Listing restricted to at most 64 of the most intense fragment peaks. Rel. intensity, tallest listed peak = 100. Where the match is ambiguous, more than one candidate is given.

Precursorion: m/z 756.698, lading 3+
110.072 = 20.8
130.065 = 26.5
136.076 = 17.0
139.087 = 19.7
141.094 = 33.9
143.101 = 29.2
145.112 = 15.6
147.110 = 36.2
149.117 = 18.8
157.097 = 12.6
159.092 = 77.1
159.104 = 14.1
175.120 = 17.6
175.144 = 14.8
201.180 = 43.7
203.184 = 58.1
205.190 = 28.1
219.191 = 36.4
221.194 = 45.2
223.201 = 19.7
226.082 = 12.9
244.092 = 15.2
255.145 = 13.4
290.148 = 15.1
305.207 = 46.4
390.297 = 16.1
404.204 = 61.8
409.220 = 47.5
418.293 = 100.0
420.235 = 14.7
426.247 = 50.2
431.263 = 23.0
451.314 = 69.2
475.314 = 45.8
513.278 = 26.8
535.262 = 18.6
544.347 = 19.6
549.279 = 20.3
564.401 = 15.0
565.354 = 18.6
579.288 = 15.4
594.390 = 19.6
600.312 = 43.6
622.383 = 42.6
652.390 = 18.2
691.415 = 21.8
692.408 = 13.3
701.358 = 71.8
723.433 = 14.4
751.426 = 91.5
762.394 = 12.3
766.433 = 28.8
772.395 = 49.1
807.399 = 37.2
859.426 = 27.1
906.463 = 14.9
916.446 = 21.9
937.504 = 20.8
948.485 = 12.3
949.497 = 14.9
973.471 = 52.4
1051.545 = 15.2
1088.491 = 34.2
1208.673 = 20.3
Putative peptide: (+304.21)-IGFEWNEDGGSATSSPGPR (99%)
Mods: an iTRAQ 8-plex tag on the N-terminus
Elemental formula: C91[13C]7H146N27[15N]O34
Theoretical neutral mass: 2267.0761 Da
Bonds covered: 16 of 18
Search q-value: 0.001
Order taken from the database: P16-P18
Peak labels: W immonium 159.09; y1 175.12; int. NE-H2O 226.08; int. NE 244.09; y2-NH3 255.15; a1 390.30; y4-NH3 409.22; b1 418.29; y4 426.25; b2 475.31; y5 513.28; a3 594.39; y6 600.31; b3 622.38; y7 701.36; a4 723.43; b4 751.43; y8 772.40; y9 859.43; y10 916.45; b5 937.50; y11 973.47; b6 1051.55; y12 1088.49

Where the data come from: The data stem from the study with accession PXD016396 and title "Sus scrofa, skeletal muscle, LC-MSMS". The analysed material came from Sus scrofa domesticus. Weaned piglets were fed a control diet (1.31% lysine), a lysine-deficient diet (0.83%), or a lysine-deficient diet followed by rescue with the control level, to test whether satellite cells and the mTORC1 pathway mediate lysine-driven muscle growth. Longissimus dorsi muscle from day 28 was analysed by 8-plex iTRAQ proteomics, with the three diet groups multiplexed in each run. Experimental condition: run type: fraction series; strain: Duroc x Landrace x Large White crossbred; material: longissimus dorsi skeletal muscle; multiplexed diets: control (1.31% lysine), lysine deficiency (0.83% lysine), lysine rescue, pooled reference; fraction: 12. The proteins were cleaved with trypsin. Note that the data were acquired on Orbitrap Fusion with HCD fragmentation.